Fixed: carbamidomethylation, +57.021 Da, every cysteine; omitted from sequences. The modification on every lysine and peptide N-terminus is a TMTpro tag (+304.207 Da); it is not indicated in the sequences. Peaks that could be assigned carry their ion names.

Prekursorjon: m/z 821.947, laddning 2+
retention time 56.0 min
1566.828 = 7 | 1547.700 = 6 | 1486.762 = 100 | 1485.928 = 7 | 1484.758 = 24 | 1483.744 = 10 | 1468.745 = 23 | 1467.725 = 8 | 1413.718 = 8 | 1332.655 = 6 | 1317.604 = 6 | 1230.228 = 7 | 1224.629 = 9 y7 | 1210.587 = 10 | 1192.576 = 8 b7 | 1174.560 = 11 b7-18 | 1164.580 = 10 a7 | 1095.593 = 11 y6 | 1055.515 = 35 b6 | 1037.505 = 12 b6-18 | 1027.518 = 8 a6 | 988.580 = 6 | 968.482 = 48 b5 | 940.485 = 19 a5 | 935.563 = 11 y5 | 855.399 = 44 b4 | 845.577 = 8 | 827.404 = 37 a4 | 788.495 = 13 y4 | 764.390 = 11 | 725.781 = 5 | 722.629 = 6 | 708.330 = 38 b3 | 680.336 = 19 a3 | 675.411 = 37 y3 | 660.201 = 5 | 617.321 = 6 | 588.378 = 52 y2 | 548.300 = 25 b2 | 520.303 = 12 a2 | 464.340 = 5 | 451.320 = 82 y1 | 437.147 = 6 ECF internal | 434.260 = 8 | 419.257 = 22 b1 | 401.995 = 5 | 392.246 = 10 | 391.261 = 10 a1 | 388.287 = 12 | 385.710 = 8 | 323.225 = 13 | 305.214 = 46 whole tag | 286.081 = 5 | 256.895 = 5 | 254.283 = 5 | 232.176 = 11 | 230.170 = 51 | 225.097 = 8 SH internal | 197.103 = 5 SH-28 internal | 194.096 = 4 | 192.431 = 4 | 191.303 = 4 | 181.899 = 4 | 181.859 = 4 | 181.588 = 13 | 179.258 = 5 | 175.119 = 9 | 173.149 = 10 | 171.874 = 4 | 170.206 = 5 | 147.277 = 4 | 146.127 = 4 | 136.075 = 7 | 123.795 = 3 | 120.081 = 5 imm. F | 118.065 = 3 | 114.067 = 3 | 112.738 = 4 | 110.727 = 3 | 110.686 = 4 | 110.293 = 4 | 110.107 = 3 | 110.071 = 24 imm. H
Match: NECFLSHK
Reliability: very high
Calculated mass: 1641.8794 Da
Backbone bonds with an ion: 7 of 7
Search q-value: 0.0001
Order not shown by the fragments: none

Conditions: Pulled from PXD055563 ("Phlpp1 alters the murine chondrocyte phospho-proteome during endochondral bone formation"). In terms of species, the sample is from Mus musculus. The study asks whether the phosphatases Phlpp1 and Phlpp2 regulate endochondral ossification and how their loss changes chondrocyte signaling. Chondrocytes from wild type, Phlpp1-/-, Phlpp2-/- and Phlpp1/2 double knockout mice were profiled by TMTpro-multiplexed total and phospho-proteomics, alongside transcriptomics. Digest: trypsin. MS/MS acquired on Orbitrap Fusion Lumos.